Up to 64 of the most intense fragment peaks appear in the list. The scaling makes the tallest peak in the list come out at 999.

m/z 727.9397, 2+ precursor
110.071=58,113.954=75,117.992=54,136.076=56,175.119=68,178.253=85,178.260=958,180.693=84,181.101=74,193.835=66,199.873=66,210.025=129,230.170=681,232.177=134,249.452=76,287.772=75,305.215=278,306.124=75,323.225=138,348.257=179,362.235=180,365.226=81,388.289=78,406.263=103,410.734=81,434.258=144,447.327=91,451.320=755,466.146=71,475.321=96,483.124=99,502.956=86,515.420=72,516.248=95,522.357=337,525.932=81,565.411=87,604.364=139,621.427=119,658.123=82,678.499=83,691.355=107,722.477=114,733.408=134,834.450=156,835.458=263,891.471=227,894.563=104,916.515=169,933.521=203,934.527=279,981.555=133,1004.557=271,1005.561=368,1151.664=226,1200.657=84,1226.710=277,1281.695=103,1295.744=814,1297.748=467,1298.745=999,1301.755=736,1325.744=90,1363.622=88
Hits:
* [TMTpro]-GLEETVAK[TMTpro] (0.99)
PTMs: a TMTpro tag on the N-terminus and a TMTpro tag on K8; Cleavages seen: 7 of 7; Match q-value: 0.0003; Protein: Kinesin-1 heavy chain (Kif5b, Q61768); Protein positions: 784-791; Protein's organism: Mus musculus; Measured neutral mass: 1453.865 Da; Residues the ladder does not order: none
Peak assignments: y_1 = 451.320, y_2 = 522.357, y_3 = 621.427, y_4 = 722.477, b_1 = 362.235, b_2 = 475.321, b_3 = 604.364, b_4 = 733.408, b_5 = 834.450, b_6 = 933.521, b_7 = 1004.557, a_2 = 447.327, whole tag = 305.215

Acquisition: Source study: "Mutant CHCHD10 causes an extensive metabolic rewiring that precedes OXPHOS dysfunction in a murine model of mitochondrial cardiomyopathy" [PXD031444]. The specimen is from Mus musculus. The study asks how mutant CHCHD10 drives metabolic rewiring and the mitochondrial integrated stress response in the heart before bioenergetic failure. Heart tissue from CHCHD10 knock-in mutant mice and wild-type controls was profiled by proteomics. Heart tissue was minced, homogenized and lysed in 9 M urea, 50 mM Tris pH 8 with phosphatase and protease inhibitors. LC-MS/MS was run on an Orbitrap Fusion Lumos. Experimental condition: material: heart. The digest was prepared with trypsin. Note that the data were acquired on Orbitrap Fusion Lumos with HCD fragmentation.